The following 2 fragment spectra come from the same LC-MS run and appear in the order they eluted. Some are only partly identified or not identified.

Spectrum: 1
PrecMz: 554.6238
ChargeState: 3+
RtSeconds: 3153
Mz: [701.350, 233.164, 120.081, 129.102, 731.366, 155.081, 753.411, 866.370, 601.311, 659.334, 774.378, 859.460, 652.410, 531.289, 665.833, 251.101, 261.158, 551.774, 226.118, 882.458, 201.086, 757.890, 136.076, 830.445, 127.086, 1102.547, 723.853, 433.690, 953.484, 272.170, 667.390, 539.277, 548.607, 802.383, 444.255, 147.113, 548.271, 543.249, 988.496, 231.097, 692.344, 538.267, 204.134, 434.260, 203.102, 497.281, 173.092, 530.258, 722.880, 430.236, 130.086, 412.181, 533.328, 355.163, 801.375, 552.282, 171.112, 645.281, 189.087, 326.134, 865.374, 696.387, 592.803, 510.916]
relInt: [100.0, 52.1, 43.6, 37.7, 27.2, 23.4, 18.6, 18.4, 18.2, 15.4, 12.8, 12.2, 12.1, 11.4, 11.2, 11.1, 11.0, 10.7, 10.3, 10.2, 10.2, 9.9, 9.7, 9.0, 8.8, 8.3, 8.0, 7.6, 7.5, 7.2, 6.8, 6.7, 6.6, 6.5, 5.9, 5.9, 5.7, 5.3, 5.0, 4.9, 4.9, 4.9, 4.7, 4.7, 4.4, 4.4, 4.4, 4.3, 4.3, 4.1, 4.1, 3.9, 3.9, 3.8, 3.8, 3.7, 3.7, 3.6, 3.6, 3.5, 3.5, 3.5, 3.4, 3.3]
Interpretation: no reliable match

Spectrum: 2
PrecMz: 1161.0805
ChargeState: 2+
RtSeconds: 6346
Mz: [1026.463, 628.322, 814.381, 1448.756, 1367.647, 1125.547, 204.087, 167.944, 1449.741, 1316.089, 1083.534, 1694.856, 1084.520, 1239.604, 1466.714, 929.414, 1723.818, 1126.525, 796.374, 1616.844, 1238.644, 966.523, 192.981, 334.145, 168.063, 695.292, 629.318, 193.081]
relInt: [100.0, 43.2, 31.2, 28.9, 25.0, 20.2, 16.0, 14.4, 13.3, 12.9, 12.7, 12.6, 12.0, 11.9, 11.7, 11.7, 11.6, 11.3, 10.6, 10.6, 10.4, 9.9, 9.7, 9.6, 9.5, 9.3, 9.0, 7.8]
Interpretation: AAQDAGLDLVEIVPN[Deamidated]GEPPVC[Carbamidomethyl]R
Est. probability: 0.90
Matched intensity: 58% | Residues whose order the peaks leave open: A1-L7, D8-L9, G16-E17, P18-R22
Fragment assignments: 628.322 -> y5, 814.381 -> y7, 929.414 -> y8, 1026.463 -> y9, 1125.547 -> y10, 1238.644 -> y11, 1367.647 -> y12, 1466.714 -> y13, 1694.856 -> y15, 1083.534 -> b11, 796.374 -> y7-H2O

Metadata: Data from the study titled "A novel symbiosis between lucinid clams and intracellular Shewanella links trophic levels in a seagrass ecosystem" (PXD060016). The digesting enzyme was trypsin. Acquired on Q Exactive HF with HCD.